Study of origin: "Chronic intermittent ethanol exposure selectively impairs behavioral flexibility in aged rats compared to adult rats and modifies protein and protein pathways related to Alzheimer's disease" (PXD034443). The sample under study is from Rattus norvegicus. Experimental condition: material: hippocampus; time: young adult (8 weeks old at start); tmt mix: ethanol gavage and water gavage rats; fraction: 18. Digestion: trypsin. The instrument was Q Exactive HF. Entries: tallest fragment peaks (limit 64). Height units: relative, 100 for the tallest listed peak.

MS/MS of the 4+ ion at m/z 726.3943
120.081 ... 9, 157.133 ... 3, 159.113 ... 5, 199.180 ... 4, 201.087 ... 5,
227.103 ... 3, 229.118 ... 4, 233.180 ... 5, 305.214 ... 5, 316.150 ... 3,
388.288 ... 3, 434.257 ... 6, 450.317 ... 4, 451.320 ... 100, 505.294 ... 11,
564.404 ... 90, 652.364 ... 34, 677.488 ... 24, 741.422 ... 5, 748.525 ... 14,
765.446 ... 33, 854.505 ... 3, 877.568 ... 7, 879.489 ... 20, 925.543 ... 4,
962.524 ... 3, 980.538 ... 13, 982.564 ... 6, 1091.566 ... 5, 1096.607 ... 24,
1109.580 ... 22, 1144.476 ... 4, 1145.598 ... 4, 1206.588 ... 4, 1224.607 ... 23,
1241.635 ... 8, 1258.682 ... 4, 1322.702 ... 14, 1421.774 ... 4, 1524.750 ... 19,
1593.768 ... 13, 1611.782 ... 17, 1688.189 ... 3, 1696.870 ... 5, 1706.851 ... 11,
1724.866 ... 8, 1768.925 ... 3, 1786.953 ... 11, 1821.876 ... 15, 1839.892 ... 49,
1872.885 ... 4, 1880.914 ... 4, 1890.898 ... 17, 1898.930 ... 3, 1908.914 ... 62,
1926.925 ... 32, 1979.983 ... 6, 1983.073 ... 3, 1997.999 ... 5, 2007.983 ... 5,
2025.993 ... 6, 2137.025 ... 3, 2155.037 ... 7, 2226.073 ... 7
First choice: EAFLNTEDK(tmtpro)GDSLDSVEALIK(tmtpro) (confidence 0.99)
Chemical formula: C115[13C]14H210N26[15N]4O44
Theoretical neutral mass: 2901.5468 Da
Precursor error: +0.4 ppm
Intensity explained: 61%
Bonds covered: 11 of 20
Neutral mass: 2901.548 Da
Stretches of unproven order: E1-A2, F3-D11
Peaks accounted for: y1 = 451.320; y2 = 564.404; b15-18 = 1908.914; b14 = 1839.892; b15 = 1926.925; y3 = 677.488; b11 = 1524.750; b12 = 1611.782; b14-18 = 1821.876; y4 = 748.525; b12-18 = 1593.768; b13-18 = 1706.851; imm(F) = 120.081; b13 = 1724.866; y5 = 877.568; b17 = 2155.037; b18 = 2226.073; b16 = 2025.993; b16-18 = 2007.983; a16 = 1997.999; a13 = 1696.870; b2 = 201.087; cleaved tag = 305.214; internal LD = 229.118; internal DSL = 316.150; a15 = 1898.930; b17-18 = 2137.025